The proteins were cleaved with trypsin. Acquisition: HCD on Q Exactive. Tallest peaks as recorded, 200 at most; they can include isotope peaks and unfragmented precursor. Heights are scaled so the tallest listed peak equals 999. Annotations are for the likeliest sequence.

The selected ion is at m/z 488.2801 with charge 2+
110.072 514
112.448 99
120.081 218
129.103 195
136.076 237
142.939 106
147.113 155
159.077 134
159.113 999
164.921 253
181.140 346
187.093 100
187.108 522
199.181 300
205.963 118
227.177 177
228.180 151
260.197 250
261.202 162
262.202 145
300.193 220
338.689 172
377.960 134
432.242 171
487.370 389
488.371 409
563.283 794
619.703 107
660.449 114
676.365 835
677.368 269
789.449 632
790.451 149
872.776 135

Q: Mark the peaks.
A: imm(H) at 110.072 | a2 at 159.113 | y1 at 181.140 | b2 at 187.108 | II-CO internal at 199.181 | II internal at 227.177 | b3 at 300.193 | y5^2 at 338.689 | y3 at 432.242 | y4 at 563.283 | y5 at 676.365 | y5 iso1 at 677.368 | y6 at 789.449 | y6 iso1 at 790.451

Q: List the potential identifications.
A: SVIIMNHR[Label:13C(6)]
Certainty: very strong, 99%
Lower-ranked matches: nothing close